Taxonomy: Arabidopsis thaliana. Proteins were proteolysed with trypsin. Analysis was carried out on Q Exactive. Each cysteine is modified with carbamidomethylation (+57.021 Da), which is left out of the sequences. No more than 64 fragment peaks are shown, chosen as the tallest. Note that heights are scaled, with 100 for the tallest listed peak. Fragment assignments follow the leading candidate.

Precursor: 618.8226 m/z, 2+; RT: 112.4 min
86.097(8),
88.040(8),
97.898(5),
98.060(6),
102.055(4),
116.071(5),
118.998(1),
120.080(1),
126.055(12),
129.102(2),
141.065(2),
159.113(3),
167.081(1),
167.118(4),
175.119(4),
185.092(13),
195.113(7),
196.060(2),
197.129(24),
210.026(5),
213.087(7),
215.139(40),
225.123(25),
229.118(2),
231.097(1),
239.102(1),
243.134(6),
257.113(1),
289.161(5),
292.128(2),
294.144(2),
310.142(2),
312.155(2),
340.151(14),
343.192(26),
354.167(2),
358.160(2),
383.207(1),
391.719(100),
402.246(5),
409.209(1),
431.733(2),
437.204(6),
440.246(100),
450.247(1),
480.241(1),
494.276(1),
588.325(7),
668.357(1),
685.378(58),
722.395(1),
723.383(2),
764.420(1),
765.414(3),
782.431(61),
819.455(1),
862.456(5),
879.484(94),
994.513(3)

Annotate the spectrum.
175.119 = y1, 289.161 = y2, 402.246 = y3, 588.325 = y4, 685.378 = y5, 343.192 = y5^2, 782.431 = y6, 391.719 = y6^2, 879.484 = y7, 440.246 = y7^2, 994.513 = y8, 243.134 = b2, 358.160 = b3, 668.357 = y5-NH3, 383.207 = y6-NH3^2, 862.456 = y7-NH3, 431.733 = y7-NH3^2, 225.123 = b2-H2O, 340.151 = b3-H2O, 437.204 = b4-H2O, 102.055 = a1, 215.139 = a2, 167.118 = internal-PP-CO, 185.092 = internal-DP-CO, 195.113 = internal-PP, 213.087 = internal-DP, 229.118 = internal-LD, 310.142 = internal-DPP, 494.276 = internal-PPWL, 86.097 = imm(L/I), 88.040 = imm(D)

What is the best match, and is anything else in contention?
ELDPPPWLNR (prob. 99%)

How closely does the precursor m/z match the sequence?
Theoretical m/z = 618.8222, thus error = +0.6 ppm.

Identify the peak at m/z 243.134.
What appears at m/z 243.134 is b2, namely the first 2 residues (EL), charge 1+.